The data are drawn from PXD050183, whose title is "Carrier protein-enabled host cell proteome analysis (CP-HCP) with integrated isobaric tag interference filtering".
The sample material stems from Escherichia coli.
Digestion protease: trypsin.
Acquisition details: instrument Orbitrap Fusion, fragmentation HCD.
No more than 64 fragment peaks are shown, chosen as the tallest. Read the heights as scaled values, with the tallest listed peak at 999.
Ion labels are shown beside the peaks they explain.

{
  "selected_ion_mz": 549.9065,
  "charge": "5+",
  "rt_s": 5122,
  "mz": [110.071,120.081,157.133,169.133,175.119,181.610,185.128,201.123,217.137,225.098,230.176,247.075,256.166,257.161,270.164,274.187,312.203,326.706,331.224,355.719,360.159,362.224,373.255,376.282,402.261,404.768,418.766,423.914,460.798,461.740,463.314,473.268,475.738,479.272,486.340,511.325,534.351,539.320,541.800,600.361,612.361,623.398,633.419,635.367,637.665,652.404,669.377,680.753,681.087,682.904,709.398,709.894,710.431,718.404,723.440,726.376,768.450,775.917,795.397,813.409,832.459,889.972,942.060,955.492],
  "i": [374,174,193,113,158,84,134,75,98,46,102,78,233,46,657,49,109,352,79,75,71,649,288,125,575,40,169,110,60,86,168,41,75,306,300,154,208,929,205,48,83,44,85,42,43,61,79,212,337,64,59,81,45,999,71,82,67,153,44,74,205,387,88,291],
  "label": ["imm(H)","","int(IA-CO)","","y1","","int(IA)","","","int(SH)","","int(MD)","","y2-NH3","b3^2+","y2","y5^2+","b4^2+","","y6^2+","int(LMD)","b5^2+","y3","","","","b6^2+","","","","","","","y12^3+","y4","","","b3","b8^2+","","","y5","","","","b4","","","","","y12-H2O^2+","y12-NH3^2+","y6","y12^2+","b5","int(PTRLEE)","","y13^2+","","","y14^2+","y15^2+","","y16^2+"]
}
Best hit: [+229.1629]-TAHIALMDIDPTRLEESHIVVR (confidence 0.99)
Modifications: a TMT 6/10/11-plex tag on the N-terminus
Calculated monoisotopic mass: 2744.4846 Da
Explained intensity: 66%
Backbone bonds with an ion: 14 of 21
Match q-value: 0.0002
Protein match: Alpha-galactosidase (melA, P06720)
Location: 33-54
Taxon: Escherichia coli
Observed mass: 2744.496 Da